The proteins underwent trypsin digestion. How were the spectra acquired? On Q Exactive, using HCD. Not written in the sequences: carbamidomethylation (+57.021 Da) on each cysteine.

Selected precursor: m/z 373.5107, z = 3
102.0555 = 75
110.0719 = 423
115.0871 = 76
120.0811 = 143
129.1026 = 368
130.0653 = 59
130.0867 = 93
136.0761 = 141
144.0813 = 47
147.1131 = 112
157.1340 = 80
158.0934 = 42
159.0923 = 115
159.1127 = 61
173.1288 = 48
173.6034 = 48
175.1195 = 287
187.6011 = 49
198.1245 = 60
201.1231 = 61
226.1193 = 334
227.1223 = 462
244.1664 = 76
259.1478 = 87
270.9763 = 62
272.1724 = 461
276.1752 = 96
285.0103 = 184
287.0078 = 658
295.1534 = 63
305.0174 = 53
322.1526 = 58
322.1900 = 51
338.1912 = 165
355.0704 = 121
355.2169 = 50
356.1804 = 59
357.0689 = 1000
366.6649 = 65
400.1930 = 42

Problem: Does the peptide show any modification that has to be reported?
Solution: No, there is none to report.

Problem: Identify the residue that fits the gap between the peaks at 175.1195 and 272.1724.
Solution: The peaks are 97.0529 apart, matching proline (P) with residue mass 97.0528.

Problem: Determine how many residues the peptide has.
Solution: 9 residues.

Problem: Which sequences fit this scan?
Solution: HVHGWDDPR (95%)

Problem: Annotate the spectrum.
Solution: 272.1724: y2, 110.0719: immonium H, 175.1195: y1, 159.0923: immonium W, 366.6649: b6 2+, 356.1804: b3-H2O, 187.6011: b3 2+, 158.0934: y1-NH3

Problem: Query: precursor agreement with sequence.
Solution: By calculation the m/z is 373.5091, which means an error of +4.4 ppm.